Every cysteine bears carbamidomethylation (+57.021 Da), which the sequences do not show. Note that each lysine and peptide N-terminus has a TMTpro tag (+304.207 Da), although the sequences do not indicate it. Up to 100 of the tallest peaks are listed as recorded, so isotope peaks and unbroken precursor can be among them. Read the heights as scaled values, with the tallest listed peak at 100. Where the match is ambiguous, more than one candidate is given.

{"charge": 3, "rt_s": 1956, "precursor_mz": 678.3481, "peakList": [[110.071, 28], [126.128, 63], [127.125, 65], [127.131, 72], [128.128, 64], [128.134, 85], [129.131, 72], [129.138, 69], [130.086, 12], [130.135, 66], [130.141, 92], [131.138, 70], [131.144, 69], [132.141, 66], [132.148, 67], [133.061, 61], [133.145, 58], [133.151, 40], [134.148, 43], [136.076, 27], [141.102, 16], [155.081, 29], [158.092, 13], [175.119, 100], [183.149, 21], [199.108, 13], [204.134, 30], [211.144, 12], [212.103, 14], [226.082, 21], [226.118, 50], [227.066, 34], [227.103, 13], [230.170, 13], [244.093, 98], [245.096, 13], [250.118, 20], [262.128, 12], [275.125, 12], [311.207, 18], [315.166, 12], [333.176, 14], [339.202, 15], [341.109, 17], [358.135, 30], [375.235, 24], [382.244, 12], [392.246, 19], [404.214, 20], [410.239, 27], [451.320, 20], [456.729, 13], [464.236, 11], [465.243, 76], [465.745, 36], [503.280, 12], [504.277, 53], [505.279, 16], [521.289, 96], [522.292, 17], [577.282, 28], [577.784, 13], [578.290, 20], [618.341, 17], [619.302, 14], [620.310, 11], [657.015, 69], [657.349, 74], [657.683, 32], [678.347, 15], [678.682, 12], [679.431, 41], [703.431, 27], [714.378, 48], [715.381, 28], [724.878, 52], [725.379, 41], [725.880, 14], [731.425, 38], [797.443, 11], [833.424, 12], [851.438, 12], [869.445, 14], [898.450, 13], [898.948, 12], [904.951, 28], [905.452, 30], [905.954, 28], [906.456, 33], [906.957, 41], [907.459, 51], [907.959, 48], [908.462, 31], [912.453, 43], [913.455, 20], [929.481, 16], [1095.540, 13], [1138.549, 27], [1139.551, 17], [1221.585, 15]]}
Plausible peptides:
1. SEPIM(+15.99)PEPGRDETVR (99%)
Mods: oxidation on M5 | Theoretical neutral mass: 2032.0220 Da | Precursor error: +0.2 ppm | Share of listed intensity explained: 58% | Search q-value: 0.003 | Protein: Zyxin (ZYX, Q15942) | Location: 508-522 | Taxon: Homo sapiens | Precursor neutral mass: 2032.022 Da | Termini: one end was not made by the enzyme
Fragment matches: reporter ion = 126.128 | reporter ion = 127.125 | reporter ion = 127.131 | reporter ion = 128.128 | reporter ion = 128.134 | reporter ion = 129.131 | reporter ion = 129.138 | reporter ion = 130.135 | reporter ion = 130.141 | reporter ion = 131.138 | reporter ion = 131.144 | reporter ion = 132.141 | reporter ion = 132.148 | reporter ion = 133.145 | reporter ion = 133.151 | reporter ion = 134.148 | y1-NH3 = 158.092 | y1 = 175.119 | y3 = 375.235 | b1 = 392.246 | y8-NH3 2+ = 456.729 | y8 2+ = 465.243 | y8 2+ 13C = 465.745 | b2-H2O = 503.280 | y4 = 504.277 | y4 13C = 505.279 | b2 = 521.289 | b2 13C = 522.292 | b3 = 618.341 | y5 = 619.302 | prec-CH4SO 3+ = 657.015 | prec-CH4SO 3+ 13C = 657.349 | prec-CH4SO 3+ 13C2 = 657.683 | prec 3+ = 678.347 | prec 3+ 13C = 678.682 | a4 = 703.431 | b4 = 731.425 | y8-NH3 = 912.453 | y8-NH3 13C = 913.455 | y8 = 929.481 | y10-NH3 = 1138.549 | y10-NH3 13C = 1139.551

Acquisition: This sample is of Homo sapiens origin. Time-resolved IMPRINTS-CETSA (thermal shift proteomics) study of PC3 prostate cancer cells treated with 1 mM gemfibrozil, to find proteins whose thermal stability changes over time after treatment. DMSO control and four treatment times (30 min, 2 h, 6 h, 12 h) in three biological replicates were TMT16-multiplexed per heating temperature and fractionated before LC-MS. Experimental condition: strain: PC3; fraction: 17. Protease used: trypsin. MS/MS on Q Exactive, fragmentation by HCD.